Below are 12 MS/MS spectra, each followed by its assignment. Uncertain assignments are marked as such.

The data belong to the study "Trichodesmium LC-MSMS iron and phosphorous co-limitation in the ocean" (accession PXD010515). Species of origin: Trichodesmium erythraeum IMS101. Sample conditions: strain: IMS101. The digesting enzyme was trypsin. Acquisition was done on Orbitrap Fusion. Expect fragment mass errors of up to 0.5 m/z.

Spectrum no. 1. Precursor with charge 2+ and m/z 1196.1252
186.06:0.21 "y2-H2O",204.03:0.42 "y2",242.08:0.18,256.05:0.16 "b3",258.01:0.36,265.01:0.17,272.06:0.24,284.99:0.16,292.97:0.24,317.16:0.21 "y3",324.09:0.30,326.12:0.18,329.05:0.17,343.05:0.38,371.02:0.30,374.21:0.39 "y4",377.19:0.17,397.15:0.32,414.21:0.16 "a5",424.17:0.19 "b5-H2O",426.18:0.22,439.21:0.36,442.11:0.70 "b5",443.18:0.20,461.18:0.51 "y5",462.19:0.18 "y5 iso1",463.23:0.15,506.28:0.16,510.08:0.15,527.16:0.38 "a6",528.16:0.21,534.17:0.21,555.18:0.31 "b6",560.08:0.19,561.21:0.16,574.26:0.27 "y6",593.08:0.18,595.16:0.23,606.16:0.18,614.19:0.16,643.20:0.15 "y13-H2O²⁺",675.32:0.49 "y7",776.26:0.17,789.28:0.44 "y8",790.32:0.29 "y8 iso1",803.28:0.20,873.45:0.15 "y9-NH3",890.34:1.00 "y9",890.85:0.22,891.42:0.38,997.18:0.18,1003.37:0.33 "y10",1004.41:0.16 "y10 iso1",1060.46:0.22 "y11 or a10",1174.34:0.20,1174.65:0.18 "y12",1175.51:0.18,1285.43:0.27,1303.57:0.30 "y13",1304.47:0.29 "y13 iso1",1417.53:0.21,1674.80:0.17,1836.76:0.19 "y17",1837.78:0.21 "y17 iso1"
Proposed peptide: AIAEGIYEQLENGITNTLSGLGK (0.99)

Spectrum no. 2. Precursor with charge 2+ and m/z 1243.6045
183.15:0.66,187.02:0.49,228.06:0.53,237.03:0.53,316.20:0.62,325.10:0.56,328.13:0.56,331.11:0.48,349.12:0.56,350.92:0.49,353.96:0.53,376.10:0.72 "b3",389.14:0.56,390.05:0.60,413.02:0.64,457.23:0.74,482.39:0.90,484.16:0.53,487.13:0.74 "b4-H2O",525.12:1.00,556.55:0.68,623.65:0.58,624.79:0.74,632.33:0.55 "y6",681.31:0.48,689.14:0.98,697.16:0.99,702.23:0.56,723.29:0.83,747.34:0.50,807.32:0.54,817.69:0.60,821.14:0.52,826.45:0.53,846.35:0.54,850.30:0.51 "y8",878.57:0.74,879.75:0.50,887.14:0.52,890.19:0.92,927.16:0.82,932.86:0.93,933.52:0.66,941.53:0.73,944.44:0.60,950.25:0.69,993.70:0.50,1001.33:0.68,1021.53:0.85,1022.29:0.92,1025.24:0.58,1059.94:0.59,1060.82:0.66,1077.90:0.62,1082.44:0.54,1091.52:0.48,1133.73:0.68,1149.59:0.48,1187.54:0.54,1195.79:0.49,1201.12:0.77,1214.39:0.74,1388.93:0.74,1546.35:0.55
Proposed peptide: DLM(ox)EYDPINLSSIEFASVVAEK (0.60); else another sequence or form (0.40)

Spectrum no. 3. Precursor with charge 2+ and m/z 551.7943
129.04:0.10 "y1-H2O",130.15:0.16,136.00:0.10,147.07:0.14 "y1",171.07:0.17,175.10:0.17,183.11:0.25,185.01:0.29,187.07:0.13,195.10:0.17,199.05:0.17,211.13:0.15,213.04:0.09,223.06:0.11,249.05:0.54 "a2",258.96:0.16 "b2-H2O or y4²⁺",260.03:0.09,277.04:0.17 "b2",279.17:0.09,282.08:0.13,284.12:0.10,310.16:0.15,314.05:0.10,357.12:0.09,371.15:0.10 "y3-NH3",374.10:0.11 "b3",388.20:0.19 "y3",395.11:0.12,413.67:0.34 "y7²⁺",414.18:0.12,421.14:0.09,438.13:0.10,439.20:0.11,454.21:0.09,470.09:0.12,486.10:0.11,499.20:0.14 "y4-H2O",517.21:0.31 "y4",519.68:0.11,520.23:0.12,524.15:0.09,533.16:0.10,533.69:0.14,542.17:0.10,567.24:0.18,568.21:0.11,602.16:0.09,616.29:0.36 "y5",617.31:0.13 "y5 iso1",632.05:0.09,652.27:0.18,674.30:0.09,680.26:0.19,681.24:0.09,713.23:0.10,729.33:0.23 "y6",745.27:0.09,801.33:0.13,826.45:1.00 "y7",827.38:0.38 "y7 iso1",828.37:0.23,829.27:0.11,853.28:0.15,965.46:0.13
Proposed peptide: M(ox)EPIVEQLK (0.99)

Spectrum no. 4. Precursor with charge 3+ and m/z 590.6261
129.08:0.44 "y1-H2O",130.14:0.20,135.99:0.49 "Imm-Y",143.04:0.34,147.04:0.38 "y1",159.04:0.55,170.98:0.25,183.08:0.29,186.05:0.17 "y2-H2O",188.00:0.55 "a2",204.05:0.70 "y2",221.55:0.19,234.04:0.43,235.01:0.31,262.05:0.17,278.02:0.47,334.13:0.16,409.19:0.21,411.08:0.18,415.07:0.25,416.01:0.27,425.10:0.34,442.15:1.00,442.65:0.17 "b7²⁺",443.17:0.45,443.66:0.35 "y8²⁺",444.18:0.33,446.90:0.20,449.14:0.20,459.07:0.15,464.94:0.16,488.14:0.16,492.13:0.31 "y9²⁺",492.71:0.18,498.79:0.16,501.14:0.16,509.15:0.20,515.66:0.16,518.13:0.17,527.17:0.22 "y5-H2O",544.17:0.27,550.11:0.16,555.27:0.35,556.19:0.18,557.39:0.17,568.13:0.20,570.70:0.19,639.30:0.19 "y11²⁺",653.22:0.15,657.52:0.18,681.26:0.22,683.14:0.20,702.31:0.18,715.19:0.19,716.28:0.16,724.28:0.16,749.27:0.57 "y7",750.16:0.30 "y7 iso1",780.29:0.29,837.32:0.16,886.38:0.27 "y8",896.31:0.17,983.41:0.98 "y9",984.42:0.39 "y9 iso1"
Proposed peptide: NTYNFFPHGFELVGK (0.98)

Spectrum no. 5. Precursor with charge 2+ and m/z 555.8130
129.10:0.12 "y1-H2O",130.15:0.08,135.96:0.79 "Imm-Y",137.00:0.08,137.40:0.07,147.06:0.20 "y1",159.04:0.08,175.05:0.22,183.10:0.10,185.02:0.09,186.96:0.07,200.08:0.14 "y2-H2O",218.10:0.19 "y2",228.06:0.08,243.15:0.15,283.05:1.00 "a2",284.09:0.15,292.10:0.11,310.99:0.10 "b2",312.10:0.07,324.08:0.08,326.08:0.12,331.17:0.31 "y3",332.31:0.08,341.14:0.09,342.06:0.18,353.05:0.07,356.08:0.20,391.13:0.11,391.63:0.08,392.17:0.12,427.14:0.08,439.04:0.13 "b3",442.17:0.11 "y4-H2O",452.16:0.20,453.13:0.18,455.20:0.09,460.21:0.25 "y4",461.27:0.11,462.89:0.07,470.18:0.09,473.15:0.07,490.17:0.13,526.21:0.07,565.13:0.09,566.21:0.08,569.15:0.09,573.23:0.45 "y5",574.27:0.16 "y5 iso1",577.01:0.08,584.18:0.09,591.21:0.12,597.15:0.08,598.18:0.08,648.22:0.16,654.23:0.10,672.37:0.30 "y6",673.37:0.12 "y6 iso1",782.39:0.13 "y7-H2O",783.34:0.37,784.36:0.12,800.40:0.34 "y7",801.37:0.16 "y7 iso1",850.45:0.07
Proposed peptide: FYQVLELAK (0.99)

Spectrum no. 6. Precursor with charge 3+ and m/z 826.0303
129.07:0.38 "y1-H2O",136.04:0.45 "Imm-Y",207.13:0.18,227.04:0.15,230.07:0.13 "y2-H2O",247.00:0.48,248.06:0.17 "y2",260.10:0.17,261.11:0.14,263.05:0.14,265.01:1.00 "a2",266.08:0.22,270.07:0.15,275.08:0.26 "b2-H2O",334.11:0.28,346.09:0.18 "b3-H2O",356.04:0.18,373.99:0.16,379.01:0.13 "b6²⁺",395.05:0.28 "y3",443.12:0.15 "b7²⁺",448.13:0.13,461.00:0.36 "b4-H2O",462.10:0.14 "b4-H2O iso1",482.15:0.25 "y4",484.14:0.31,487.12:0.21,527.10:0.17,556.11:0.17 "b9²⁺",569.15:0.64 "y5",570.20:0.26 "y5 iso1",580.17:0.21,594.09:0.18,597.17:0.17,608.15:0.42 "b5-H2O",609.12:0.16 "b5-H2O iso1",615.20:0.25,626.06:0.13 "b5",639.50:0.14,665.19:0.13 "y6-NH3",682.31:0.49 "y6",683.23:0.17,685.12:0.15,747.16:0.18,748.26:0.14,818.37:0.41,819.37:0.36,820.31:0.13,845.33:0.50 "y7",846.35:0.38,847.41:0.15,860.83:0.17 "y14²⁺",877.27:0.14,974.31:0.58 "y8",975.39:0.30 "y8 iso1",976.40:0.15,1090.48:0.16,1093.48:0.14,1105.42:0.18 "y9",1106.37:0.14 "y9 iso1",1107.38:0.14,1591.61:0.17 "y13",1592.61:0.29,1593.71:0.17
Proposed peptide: EYADFMKPEEMMEYLSSFTK (0.99)

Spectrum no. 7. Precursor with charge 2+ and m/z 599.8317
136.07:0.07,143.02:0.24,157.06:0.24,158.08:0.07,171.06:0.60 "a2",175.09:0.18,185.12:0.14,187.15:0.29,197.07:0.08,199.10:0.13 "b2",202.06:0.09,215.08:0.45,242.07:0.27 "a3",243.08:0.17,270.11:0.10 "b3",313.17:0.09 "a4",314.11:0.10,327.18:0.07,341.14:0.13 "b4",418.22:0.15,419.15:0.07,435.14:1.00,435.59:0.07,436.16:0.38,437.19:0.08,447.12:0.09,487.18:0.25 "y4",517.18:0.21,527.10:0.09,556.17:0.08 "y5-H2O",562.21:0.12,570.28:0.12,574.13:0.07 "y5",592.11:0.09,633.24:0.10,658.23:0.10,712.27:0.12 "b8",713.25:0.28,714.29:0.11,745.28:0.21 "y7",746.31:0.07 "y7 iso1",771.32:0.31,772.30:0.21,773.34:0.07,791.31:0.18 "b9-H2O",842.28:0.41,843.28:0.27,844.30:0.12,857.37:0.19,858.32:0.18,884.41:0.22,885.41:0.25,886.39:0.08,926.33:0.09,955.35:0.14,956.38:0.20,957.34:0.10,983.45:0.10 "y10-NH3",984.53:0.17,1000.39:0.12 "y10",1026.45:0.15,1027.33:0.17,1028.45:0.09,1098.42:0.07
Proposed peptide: VVAALGNSPGWK (0.98)

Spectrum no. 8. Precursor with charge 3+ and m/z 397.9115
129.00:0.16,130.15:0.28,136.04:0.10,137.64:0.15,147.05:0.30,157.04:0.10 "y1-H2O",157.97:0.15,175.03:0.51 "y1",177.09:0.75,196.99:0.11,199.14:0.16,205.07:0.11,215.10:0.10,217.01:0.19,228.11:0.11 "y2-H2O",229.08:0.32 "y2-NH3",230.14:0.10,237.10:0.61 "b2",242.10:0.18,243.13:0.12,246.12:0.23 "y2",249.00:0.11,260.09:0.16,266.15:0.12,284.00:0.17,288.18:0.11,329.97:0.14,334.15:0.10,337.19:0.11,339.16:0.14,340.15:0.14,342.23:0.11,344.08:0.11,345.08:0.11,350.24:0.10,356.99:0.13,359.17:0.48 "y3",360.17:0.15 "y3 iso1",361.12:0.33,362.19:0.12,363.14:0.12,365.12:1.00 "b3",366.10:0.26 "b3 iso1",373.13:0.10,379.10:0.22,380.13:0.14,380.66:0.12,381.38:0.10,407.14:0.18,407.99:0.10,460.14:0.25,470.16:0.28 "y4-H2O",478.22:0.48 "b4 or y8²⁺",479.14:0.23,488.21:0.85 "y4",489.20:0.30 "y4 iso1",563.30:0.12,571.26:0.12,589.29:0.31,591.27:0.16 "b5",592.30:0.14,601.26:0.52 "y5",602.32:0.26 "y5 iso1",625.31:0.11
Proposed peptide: VHQLLLEIAR (0.99)

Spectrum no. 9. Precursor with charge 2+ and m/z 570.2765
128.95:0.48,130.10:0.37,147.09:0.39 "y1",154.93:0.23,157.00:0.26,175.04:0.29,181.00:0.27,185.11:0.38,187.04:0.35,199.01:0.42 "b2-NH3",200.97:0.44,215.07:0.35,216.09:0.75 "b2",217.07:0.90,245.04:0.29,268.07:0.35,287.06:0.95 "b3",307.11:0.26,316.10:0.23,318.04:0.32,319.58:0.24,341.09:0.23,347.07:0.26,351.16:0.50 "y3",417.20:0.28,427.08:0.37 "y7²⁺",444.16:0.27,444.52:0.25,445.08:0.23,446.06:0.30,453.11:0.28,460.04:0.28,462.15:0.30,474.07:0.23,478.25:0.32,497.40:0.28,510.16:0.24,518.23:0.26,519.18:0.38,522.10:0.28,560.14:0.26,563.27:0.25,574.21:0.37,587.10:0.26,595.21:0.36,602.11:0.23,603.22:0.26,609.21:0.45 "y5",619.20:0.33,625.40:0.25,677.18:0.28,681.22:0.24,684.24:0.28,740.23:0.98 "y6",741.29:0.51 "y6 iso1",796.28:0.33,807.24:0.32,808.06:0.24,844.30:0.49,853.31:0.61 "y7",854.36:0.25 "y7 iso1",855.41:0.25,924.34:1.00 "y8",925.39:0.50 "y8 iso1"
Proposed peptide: SQAIMEEGFK (0.98)

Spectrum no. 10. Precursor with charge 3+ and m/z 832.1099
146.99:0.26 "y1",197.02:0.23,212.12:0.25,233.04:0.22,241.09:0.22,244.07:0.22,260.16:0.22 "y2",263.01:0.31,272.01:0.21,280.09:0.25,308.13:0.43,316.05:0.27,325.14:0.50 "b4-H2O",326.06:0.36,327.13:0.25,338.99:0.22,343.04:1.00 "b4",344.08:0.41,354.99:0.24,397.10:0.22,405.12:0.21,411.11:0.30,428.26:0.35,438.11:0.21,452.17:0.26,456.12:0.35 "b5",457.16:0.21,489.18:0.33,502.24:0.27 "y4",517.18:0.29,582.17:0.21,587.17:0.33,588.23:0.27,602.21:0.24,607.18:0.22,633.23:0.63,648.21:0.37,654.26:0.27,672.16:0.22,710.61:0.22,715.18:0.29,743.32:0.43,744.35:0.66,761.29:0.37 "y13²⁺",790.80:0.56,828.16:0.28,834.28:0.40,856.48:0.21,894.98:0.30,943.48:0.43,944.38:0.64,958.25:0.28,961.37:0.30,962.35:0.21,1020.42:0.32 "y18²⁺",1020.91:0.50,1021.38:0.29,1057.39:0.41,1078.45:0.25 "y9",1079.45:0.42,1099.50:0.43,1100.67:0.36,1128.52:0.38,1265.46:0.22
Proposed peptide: ATLGIPPLPLDAEQTSDLC(cam)ELLK (0.90)

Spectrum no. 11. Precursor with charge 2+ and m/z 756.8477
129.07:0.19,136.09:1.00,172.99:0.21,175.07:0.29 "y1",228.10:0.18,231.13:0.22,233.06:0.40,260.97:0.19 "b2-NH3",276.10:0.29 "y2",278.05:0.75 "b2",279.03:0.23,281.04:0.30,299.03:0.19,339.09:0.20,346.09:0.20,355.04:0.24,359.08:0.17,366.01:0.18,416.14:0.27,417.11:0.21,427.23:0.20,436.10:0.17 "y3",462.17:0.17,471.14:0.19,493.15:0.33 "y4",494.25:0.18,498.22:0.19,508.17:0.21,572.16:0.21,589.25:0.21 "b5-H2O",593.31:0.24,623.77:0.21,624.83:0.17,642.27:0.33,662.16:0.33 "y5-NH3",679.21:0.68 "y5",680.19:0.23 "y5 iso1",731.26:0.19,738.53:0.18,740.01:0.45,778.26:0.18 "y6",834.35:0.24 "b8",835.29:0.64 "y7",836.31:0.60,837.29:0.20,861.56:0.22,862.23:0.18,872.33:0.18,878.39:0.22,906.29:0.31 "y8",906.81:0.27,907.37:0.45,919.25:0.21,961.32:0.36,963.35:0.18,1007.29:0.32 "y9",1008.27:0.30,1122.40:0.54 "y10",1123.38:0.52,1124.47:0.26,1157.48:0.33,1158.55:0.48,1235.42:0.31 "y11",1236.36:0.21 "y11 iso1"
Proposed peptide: YNLDTAGVWGC(cam)TR (0.99)

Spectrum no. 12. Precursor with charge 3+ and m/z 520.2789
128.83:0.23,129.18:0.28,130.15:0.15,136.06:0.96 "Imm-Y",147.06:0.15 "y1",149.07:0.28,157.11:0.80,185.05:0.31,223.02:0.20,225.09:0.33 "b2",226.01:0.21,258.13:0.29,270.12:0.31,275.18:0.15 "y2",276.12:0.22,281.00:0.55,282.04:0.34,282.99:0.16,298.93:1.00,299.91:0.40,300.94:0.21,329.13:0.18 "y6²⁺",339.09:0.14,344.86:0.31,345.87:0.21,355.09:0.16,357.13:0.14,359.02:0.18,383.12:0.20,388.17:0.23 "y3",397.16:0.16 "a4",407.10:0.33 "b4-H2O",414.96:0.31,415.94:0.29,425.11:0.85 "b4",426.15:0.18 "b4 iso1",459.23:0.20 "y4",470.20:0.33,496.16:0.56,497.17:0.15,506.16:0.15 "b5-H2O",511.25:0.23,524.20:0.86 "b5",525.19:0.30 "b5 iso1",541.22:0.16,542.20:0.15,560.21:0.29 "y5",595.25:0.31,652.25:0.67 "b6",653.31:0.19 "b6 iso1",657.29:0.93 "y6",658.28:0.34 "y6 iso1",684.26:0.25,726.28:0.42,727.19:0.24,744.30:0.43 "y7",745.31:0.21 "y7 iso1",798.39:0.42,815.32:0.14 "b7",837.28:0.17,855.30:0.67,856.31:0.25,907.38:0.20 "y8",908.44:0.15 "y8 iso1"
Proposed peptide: HSSLVQYSPTALQK (0.99)